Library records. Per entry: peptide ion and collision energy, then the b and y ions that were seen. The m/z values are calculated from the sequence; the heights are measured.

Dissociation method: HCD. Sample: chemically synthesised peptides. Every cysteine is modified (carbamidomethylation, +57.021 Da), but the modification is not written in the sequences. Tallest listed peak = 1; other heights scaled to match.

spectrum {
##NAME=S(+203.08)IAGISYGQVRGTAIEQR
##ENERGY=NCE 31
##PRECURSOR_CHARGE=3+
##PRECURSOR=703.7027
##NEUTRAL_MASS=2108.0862
175.119/0.03 [y1+]|303.178/0.38 [y2+]
579.323/0.02 [y10++]|607.834/0.09 [y11++]
689.365/0.10 [y12++]|732.881/0.72 [y13++]
774.410/0.07 [y7+]|789.423/0.12 [y14++]
817.934/0.51 [y15++]|853.453/1.00 [y16++]
}

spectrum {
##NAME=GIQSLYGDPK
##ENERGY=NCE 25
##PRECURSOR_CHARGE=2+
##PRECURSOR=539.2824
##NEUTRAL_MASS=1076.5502
147.113/0.03 [y1+]|171.113/0.39 [b2+]
244.166/1.00 [y2+]|299.171/0.31 [b3+]
346.684/0.02 [y6++]|359.193/0.05 [y3+]
386.203/0.09 [b4+]|416.214/0.31 [y4+]
454.230/0.37 [y8++]|499.287/0.06 [b5+]
510.772/0.02 [y9++]|579.277/0.69 [y5+]
662.351/0.05 [b6+]|692.361/0.23 [y6+]
719.372/0.01 [b7+]|779.393/0.91 [y7+]
834.399/0.04 [b8+]|907.452/0.57 [y8+]
}

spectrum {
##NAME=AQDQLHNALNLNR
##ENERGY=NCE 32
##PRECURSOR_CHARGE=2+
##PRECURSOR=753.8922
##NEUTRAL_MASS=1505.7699
175.119/0.16 [y1+]|200.103/0.36 [b2+]
289.162/0.10 [y2+]|315.130/0.20 [b3+]
402.246/0.11 [y3+]|443.188/0.20 [b4+]
476.260/0.26 [y8++]|516.289/0.23 [y4+]
532.802/0.06 [y9++]|556.273/0.11 [b5+]
596.831/0.07 [y10++]|629.373/0.21 [y5+]
654.344/0.24 [y11++]|693.331/0.17 [b6+]
700.410/0.37 [y6+]|718.374/0.05 [y12++]
807.374/0.09 [b7+]|814.453/0.81 [y7+]
878.411/0.09 [b8+]|951.512/1.00 [y8+]
991.496/0.06 [b9+]|1064.596/0.27 [y9+]
1105.538/0.04 [b10+]|1192.655/0.06 [y10+]
1218.623/0.02 [b11+]|1307.682/0.15 [y11+]
1332.666/0.02 [b12+]
}

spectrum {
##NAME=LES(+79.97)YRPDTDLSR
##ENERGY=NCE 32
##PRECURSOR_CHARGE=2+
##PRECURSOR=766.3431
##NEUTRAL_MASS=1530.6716
175.119/0.27 [y1+]|243.134/0.05 [b2+]
262.151/0.04 [y2+]|375.235/1.00 [y3+]
480.249/0.14 [y8++]|490.262/0.04 [y4+]
561.781/0.66 [y9++]|591.310/0.59 [y5+]
645.280/0.05 [y10++]|706.337/0.04 [y6+]
729.297/0.06 [b5+]|803.389/0.74 [y7+]
1042.424/0.03 [b8+]
}

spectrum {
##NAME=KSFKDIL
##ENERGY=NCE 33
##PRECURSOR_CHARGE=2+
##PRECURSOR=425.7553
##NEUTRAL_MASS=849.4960
132.102/1.00 [y1+]|216.134/0.12 [b2+]
245.186/0.21 [y2+]|303.666/0.38 [b5++]
360.213/0.21 [y3+]|363.203/0.42 [b3+]
488.308/0.54 [y4+]|491.298/0.33 [b4+]
606.325/0.54 [b5+]|635.376/0.25 [y5+]
719.409/0.29 [b6+]|722.408/0.54 [y6+]
}

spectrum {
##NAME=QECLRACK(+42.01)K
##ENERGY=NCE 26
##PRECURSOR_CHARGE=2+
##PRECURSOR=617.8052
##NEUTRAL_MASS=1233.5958
147.113/0.62 [y1+]|258.108/0.18 [b2+]
317.218/0.63 [y2+]|489.255/0.94 [y7++]
544.752/0.78 [b8++]|553.776/0.27 [y8++]
687.324/0.20 [b5+]|817.471/0.15 [y6+]
918.392/0.78 [b7+]|977.502/1.00 [y7+]
1088.498/0.88 [b8+]
}